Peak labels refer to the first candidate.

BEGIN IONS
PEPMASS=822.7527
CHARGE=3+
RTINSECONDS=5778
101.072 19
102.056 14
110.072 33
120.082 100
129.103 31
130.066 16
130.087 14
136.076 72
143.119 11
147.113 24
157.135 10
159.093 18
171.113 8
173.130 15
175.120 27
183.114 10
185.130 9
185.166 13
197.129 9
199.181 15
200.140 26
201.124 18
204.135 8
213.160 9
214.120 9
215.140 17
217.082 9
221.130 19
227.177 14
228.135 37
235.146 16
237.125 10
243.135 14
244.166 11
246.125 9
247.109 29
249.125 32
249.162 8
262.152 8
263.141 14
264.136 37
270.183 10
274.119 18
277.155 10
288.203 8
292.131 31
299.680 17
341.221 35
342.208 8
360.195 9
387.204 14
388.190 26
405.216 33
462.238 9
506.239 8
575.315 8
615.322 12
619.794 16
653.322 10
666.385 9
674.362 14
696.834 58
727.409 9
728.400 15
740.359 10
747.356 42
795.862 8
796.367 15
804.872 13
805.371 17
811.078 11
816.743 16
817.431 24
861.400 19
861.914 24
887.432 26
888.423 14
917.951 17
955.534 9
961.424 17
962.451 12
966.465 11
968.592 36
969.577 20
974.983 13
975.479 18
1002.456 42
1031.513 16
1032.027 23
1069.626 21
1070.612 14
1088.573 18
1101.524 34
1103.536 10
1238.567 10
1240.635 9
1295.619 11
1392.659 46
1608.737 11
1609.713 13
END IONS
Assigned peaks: 175.12 -> y1 +R, 262.15 -> y2 +S, 653.32 -> y5 +YEV, 740.36 -> y6 +S, 887.43 -> y7 +F, 1002.46 -> y8 +D, 1101.52 -> y9 +V, 1238.57 -> y10 +H, 619.79 -> y10++, 1295.62 -> y11 +G, 1392.66 -> y12 +P, 696.83 -> y12++, 747.36 -> y13++ +T, 1608.74 -> y14 +D, 804.87 -> y14++, 861.40 -> y15++ +I, 917.95 -> y16++ +L, 974.98 -> y17++ +N, 1031.51 -> y18++ +L, 292.13 -> b2 +QY, 405.22 -> b3 +L, 237.13 -> y4-NH3++, 795.86 -> y14-H2O++, 796.37 -> y14-NH3++, 966.47 -> y17-NH3++, 274.12 -> b2-H2O, 387.20 -> b3-H2O, 388.19 -> b3-NH3, 615.32 -> b5-NH3, 727.41 -> b6-H2O, 728.40 -> b6-NH3, 955.53 -> b8-H2O, 674.36 -> b12-H2O++, 101.07 -> a1, 264.14 -> a2, 816.74 -> prec-H2O+++, 199.18 -> int LL-CO, 200.14 -> int LN-CO, 217.08 -> int DT, 227.18 -> int LL, 228.14 -> int LN, 249.16 -> int YL-CO, 277.16 -> int YL, 341.22 -> int LLN, 506.24 -> int PGHVD, 102.06 -> imm E, 110.07 -> imm H, 120.08 -> imm F, 136.08 -> imm Y, 805.37 -> y14++ isotope, 975.48 -> y17++ isotope
ID: QYLLNLIDTPGHVDFSYEVSR - 0.99
Modified residues: none
Monoisotopic mass: 2465.2227 Da
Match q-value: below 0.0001
Protein's organism: Homo sapiens
Precursor neutral mass: 2465.236 Da
Residues whose order the peaks leave open: Q1-Y2, Y17-V19

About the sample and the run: The analysed material came from Homo sapiens. The sample: strain: U-2 OS; material: cells. Digested with trypsin. Precursors were fragmented using HCD; instrument: Q Exactive HF.